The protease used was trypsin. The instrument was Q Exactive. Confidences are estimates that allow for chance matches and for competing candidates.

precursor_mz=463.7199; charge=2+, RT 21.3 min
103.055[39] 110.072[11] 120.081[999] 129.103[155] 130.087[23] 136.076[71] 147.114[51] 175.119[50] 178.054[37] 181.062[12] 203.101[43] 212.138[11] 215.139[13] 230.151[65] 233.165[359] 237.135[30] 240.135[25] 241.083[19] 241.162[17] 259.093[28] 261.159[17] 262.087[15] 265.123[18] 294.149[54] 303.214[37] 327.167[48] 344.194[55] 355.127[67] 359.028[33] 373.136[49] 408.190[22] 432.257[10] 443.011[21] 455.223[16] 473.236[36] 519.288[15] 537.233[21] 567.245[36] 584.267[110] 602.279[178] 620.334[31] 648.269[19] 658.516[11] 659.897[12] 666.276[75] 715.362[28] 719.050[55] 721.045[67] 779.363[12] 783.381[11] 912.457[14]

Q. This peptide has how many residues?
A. Residues: 7.

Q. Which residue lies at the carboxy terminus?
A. K, lysine.

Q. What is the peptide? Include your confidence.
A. FIEENM(ox)K (confident, 99%)

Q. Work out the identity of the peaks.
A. 147.114 y1 | 294.149 y2 | 408.190 y3 | 537.233 y4 | 666.276 y5 | 779.363 y6 | 261.159 b2 | 129.103 y1-H2O | 130.087 y1-NH3 | 230.151 y2-CH4SO | 344.194 y3-CH4SO | 473.236 y4-CH4SO | 602.279 y5-CH4SO | 648.269 y5-H2O | 715.362 y6-CH4SO | 233.165 a2 | 241.083 int(EE-H2O) | 259.093 int(EE) | 262.087 int(NM(ox)) | 355.127 int(EEN-H2O) | 373.136 int(EEN) | 120.081 imm(F)